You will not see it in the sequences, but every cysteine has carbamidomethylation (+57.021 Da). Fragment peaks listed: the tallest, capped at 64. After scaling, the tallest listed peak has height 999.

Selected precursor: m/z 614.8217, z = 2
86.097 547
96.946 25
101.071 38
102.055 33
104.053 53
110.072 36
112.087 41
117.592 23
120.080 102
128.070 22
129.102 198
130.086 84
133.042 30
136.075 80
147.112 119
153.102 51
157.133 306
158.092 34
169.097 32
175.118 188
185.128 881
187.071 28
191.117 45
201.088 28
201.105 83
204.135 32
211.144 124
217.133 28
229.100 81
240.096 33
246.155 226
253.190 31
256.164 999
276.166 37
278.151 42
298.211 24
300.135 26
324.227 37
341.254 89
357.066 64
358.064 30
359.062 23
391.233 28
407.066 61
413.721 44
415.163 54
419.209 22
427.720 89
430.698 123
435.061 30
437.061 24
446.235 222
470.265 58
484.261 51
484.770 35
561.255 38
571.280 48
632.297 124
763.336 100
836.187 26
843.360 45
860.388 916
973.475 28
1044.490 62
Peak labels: y1 +R = 175.118, y2 +A = 246.155, y4 +AE = 446.235, y5 +D = 561.255, y6 +A = 632.297, y7 +M = 763.336, y8 +P = 860.388, y8++ = 430.698, y9 +L = 973.475, b2 +LA = 185.128, b3 +A = 256.164, y1-NH3 = 158.092, y8-NH3 = 843.360, a2 = 157.133, internal AD = 187.071, internal AE = 201.088, internal PM-CO = 201.105, internal LP = 211.144, internal PM = 229.100, internal PMA = 300.135, internal PMAD = 415.163, immonium L/I = 86.097, immonium E = 102.055, immonium M = 104.053, immonium R-NH3 = 112.087
Ranking:
1. LAALPMADAEAR, very strong
Elemental formula: C52H89N15O17S | Calculated monoisotopic mass: 1227.6282 Da | Precursor mass error: +0.6 ppm | Matched intensity: 73% | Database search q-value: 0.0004 | Source protein: Arginine--tRNA ligase (argS, A0A0K2GGE3)

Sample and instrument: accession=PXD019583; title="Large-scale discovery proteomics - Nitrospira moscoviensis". Source species: Nitrospira moscoviensis. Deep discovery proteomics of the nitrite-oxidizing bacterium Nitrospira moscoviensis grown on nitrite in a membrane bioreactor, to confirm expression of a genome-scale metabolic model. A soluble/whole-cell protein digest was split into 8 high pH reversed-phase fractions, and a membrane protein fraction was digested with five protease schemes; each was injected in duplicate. The sample: run type: fraction series; strain: M-1; genome: NZ_CP011801.1; material: cells; medium: NOB mineral salts medium with nitrite; setting: membrane bioreactor, steady state; extract: soluble protein fraction, high pH reversed-phase fractionated; fraction: high pH fraction 3. Digested with trypsin. Run on Q Exactive.